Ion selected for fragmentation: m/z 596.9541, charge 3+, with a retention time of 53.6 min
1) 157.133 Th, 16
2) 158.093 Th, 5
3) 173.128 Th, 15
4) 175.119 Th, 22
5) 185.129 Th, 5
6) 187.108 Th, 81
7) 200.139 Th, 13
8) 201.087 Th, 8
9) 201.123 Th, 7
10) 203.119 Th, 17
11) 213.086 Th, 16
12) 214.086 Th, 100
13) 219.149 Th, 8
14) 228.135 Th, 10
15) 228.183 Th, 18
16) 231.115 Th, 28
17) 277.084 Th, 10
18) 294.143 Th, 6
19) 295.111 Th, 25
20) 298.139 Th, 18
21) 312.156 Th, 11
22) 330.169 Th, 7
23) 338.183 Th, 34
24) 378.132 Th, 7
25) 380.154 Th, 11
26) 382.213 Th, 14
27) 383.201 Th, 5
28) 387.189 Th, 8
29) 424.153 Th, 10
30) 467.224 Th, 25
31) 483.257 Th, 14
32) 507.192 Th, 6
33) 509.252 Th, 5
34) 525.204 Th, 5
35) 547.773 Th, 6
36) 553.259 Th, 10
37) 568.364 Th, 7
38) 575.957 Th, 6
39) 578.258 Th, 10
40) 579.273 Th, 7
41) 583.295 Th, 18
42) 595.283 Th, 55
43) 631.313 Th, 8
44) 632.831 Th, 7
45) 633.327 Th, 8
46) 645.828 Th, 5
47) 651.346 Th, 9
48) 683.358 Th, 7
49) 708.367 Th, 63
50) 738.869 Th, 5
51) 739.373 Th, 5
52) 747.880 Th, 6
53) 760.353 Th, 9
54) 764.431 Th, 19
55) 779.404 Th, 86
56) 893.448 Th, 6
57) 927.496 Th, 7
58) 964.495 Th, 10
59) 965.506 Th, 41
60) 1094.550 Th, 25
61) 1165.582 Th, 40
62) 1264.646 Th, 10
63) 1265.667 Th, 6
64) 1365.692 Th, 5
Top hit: FM(ox)ETVAEK(cm)ALQEYR
P(correct): 0.75
Next best: none found
Neutral mass: 1787.840 Da
Fragment assignments:
175.12 y1
338.18 y2
467.22 y3
595.28 y4
708.37 y5
779.40 y6
965.51 y7
483.26 y7^2
1094.55 y8
547.77 y8^2
1165.58 y9
583.30 y9^2
1264.65 y10
632.83 y10^2
1365.69 y11
683.36 y11^2
747.88 y12^2
295.11 b2
424.15 b3
525.20 b4
158.09 y1-NH3
578.26 y4-NH3
738.87 y12-H2O^2
507.19 b4-H2O
631.31 b6-CH4SO
760.35 b7-CH4SO
157.13 int(AL-CO)
173.13 int(TV-CO)
185.13 int(AL)
201.09 int(AE)
201.12 int(TV)
277.08 int(M(ox)E)
378.13 int(M(ox)ET)
387.19 int(AEK(cm))
633.33 y10^2 M+1
739.37 y12-H2O^2 M+1

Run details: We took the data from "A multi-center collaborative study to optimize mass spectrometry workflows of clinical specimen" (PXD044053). Source organism: Homo sapiens. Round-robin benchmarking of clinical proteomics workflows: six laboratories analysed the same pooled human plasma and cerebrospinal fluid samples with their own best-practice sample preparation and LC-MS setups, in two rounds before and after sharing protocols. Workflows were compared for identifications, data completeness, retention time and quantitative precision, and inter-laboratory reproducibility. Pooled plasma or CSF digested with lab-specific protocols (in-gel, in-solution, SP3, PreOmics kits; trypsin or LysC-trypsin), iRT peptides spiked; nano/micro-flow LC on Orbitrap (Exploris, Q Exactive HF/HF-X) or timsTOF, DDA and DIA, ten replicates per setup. Proteolysis: trypsin. Which fragmentation method? HCD.